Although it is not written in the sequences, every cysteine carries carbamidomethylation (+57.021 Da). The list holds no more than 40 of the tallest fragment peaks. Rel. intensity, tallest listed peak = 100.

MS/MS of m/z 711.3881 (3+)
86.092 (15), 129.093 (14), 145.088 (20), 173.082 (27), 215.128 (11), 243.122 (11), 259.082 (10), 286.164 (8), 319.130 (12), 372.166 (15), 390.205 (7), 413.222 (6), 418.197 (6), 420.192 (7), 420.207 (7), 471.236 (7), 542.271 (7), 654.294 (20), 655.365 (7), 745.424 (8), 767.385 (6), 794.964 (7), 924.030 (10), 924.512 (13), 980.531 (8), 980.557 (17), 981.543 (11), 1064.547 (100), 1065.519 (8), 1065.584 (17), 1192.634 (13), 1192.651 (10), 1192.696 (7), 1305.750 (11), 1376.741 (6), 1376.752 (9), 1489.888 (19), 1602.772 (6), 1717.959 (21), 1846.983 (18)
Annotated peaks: 420.207 is y4+, 654.294 is y6+ +SF, 767.385 is y7+ +L, 1064.547 is y10+ +PSL, 1192.651 is y11+ +K, 1305.750 is y12+ +L, 1376.752 is y13+ +A, 1489.888 is y14+ +L, 745.424 is y14++, 794.964 is y15++ +V, 1717.959 is y16+ +E, 1846.983 is y17+ +E, 924.030 is y17++, 980.557 is y18++ +L, 286.164 is b3+ +TAL, 319.130 is y6-NH3++, 471.236 is internal-LEEV
Putative IDs: {"TALEEVLALKPSLLSFSADK": "99%"}
Theoretical neutral mass: 2131.1776 Da
Precursor mass error: -16.5 ppm
Bond coverage: 12 of 19
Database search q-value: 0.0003
Protein match: L-seryl-tRNA(Sec) selenium transferase (selA, A0AB73RH59)
Residues: 206-225
Taxon: Helicobacter pylori

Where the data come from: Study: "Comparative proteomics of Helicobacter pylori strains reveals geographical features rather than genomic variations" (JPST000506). Conditions of this sample: organism: Helicobacter pylori. Cleaved with trypsin.